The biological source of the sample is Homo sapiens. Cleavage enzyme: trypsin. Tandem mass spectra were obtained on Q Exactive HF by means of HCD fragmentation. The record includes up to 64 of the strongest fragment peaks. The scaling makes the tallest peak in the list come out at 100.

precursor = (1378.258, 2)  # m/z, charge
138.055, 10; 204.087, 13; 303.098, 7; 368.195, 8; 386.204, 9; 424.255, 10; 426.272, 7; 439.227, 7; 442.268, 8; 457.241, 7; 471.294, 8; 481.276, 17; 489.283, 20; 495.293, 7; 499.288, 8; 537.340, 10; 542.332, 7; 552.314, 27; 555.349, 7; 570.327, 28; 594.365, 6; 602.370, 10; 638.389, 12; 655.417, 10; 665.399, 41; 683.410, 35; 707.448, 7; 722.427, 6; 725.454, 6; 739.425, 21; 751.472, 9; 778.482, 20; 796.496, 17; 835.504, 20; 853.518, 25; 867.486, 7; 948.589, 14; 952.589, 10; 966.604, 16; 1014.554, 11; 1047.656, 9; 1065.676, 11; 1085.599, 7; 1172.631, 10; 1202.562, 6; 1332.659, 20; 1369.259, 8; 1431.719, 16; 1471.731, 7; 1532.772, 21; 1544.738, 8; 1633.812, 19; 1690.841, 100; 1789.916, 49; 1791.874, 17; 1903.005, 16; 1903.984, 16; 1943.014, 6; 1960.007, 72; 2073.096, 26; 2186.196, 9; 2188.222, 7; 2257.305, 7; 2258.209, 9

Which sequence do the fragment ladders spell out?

Precursor m/z = 1378.258, charge = 2+, neutral mass = 2754.501 Da.

y fragments, read from the C-terminus, starting with one water and one proton (19.018):
y ion 489.283: +470.265 = a gap, left open
y ion 602.370: +113.087 = L/I
y ion 739.425: +137.055 = H
y ion 867.486: +128.061 = Q
y ion 1014.554: +147.068 = F
y ion 1085.599: +71.045 = A
y ion 1172.631: +87.032 = S
y ion 1332.659: +160.028 = C(+57.02)
y ion 1431.719: +99.060 = V
y ion 1532.772: +101.053 = T
y ion 1633.812: +101.040 = T
y ion 1690.841: +57.029 = G
y ion 1789.916: +99.075 = V
y ion 1903.005: +113.089 = L/I
y ion 1960.007: +57.002 = G
y ion 2073.096: +113.089 = L/I
y ion 2186.196: +113.100 = L/I
Final y -> MH+: 569.31 = a gap, left open

Starting from a proton (1.007), the b series reads from the N-terminus:
b ion 386.204: +385.197 = a gap, left open
b ion 499.288: +113.084 = L/I
b ion 570.327: +71.039 = A
b ion 683.410: +113.083 = L/I
b ion 796.496: +113.086 = L/I
b ion 853.518: +57.022 = G
b ion 966.604: +113.086 = L/I
b ion 1065.676: +99.072 = V

That gives (385.197 Da)LALLGLVGTTVC[Carbamidomethyl]SAFQHL(470.265 Da); these steps do not settle the rest. Leu and Ile weigh the same, so both are written L.

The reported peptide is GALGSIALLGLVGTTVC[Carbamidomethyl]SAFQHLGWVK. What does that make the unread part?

- GALGS: calculated 385.196, observed 385.197
- GWVK: calculated 470.264, observed 470.265
The whole peptide comes to 2754.489 Da, against 2754.501 measured.

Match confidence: firm, 99%
Labelled peaks: b5-H2O (368.20), b5 (386.20), a6 (471.29), b6-H2O (481.28), y4 (489.28), b6 (499.29), a7 (542.33), b7-H2O (552.31), b7 (570.33), y5 (602.37), a8 (655.42), b8-H2O (665.40), b8 (683.41), y6 (739.43), b9-H2O (778.48), b9 (796.50), b10-H2O (835.50), b10 (853.52), y7 (867.49), b11-H2O (948.59), b11 (966.60), y8 (1014.55), b12-H2O (1047.66), b12 (1065.68), y9 (1085.60), y10 (1172.63), y11 (1332.66), precursor-H2O 2+ (1369.26), y12 (1431.72), y13 (1532.77), y14 (1633.81), y15 (1690.84), y16 (1789.92), y17 (1903.01), y18-NH3 (1943.01), y18 (1960.01), y19 (2073.10), y20 (2186.20)